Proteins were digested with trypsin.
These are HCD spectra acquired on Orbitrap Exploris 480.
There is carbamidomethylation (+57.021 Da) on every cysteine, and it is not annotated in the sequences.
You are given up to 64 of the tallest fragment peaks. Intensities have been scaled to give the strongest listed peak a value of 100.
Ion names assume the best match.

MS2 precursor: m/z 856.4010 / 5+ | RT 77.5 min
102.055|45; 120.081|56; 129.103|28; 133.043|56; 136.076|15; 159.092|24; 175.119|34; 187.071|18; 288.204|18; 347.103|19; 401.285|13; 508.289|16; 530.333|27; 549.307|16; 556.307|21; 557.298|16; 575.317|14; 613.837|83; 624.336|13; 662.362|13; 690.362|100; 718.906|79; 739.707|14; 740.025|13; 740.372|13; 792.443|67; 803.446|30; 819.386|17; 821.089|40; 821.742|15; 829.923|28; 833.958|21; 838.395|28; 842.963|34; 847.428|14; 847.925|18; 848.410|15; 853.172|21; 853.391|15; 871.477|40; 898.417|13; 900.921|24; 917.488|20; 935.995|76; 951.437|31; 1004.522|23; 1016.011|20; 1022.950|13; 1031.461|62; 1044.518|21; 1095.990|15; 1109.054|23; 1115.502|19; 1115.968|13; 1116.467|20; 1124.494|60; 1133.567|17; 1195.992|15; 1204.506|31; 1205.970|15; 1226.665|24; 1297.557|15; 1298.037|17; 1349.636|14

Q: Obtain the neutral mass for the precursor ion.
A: The expression (m/z − 1.00728) × 5 evaluates to 4276.969 Da.

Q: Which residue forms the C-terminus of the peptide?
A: Arginine, written R.

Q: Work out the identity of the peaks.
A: y5 (690.362), b12²⁺ (613.837), b14²⁺ (718.906), b18²⁺ (935.995), b15²⁺ (792.443), y16²⁺ (1031.461), y18²⁺ (1124.494), immonium C(cam) (133.043), immonium F (120.081), immonium E (102.055), b17²⁺ (871.477), y1 (175.119), b16²⁺ (842.963), y15²⁺ (951.437), y19²⁺ (1204.506), y6 (803.446), a2 (129.103), y4 (530.333), b12 (1226.665), y14²⁺ (900.921), y8 (1004.522), b21²⁺ (1109.054), b20²⁺ (1044.518), b16-H2O²⁺ (833.958), y7 (917.488), y18-NH3²⁺ iso1 (1116.467), b19²⁺ (1016.011), GEC internal (347.103), y18-H2O²⁺ (1115.502), GE internal (187.071), y2 (288.204), y9 (1133.567), y13²⁺ (819.386), b11²⁺ (557.298), b5 (508.289), y21²⁺ (1297.557), y17²⁺ (1095.990), y19-NH3²⁺ (1195.992), immonium Y (136.076), b21³⁺ (739.707), y11 (1349.636), b13²⁺ (662.362), b18³⁺ (624.336), y18-NH3²⁺ (1115.968), y3 (401.285), y16-NH3²⁺ (1022.950)

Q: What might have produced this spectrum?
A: GVTHLKPGDHALPIFTGECGECTYCKSEESNLCELLR
ID confidence: 99%

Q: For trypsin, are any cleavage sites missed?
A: missed=1; after K26.

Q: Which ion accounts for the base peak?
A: m/z 690.362 is labelled y5, which refers to the last 5 residues (CELLR), charge 1+.

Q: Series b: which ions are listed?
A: b5, b11, b12, b13, b14, b15, b16, b17, b18, b19, b20 and b21.

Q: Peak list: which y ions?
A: y1, y2, y3, y4, y5, y6, y7, y8, y9, y11, y13, y14, y15, y16, y17, y18, y19 and y21.